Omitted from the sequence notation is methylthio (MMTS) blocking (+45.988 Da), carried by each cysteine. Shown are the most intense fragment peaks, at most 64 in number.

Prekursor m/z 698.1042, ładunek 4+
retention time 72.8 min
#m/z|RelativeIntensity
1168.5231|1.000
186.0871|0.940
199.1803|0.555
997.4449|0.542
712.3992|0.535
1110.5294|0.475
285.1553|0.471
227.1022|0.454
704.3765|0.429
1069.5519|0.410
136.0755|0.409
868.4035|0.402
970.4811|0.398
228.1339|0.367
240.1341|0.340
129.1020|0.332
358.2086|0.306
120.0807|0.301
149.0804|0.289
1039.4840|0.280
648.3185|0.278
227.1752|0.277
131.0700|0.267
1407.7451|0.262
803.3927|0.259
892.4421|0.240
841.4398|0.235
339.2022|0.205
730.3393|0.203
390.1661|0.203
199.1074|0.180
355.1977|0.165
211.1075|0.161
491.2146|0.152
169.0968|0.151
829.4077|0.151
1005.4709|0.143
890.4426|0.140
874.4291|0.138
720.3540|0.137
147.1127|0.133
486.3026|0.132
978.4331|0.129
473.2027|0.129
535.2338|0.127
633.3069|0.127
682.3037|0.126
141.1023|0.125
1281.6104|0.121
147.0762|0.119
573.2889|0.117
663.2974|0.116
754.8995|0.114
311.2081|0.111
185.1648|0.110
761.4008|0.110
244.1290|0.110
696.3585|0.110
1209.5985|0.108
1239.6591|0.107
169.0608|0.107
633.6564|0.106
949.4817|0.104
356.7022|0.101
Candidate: DKVETFTAPEYTPAAVVEEPEKPNK
Match confidence: 99%
Other possibilities: nothing close
Chemical formula: C125H193N29O43 | Precursor neutral mass: 2788.388 Da | Order taken from the database: D1-K2, V3-T5, T7-A8, P9-Y11, P13-A14, A15-V16, P20-E21, P23-N24
Ions assigned: 120.0807 immonium F | 129.1020 y1-H2O | 136.0755 immonium Y | 147.1127 y1 | 227.1022 b2-NH3 | 240.1341 internal PAA | 244.1290 b2 | 339.2022 internal PAAV | 355.1977 internal PEK | 356.7022 y6^2 | 358.2086 y3 | 390.1661 internal PEY | 486.3026 y4 | 491.2146 internal PEYT | 573.2889 b5 | 704.3765 y13^2 | 712.3992 y6 | 720.3540 b6 | 754.8995 y14^2 | 803.3927 b7-H2O | 841.4398 y7 | 874.4291 b8-H2O | 892.4421 b8 | 949.4817 y17^2 | 970.4811 y8 | 1069.5519 y9 | 1239.6591 y11 | 1281.6104 b11 | 1407.7451 y13
Probable co-eluting peptide: ANVLESVDQYEK, charge 2, m/z 697.84; its peaks: 186.0871 b2 | 285.1553 b3 | 682.3037 y5 | 868.4035 y7 | 997.4449 y8 | 1110.5294 y9 | 1209.5985 y10

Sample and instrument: The sample was obtained from Marchantia polymorpha. Protein digestion was performed with trypsin. MS instrument: Orbitrap Exploris 480 | fragmentation: HCD.